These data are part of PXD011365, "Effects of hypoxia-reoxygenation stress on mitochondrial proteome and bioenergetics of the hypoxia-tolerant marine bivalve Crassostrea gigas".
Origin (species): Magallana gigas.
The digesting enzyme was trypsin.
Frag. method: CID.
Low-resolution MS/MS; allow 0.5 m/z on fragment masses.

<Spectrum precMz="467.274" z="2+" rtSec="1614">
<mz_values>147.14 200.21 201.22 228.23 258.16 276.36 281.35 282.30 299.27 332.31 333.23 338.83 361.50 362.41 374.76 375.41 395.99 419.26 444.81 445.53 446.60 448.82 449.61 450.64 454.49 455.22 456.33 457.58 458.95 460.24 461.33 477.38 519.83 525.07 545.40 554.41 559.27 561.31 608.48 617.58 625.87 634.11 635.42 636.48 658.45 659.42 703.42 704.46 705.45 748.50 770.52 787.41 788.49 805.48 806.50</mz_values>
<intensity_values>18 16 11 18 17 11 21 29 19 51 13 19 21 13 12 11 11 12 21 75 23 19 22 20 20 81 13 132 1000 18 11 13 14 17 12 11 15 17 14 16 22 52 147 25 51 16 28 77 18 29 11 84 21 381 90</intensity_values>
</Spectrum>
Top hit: KGLPYVEK
Est. probability: 99%
Also possible: none
Mods: none
Molecular formula: C44H72N10O12
Matched intensity: 29%
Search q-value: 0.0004
Stretches of unproven order: P4-V6
Explained peaks:
y7	805.48
y5	635.42
y7 iso1	806.50
b7	787.41
b6	658.45
b3-NH3	282.30
y6	748.50
y5 iso1	636.48
b3-H2O	281.35
b6 iso1	659.42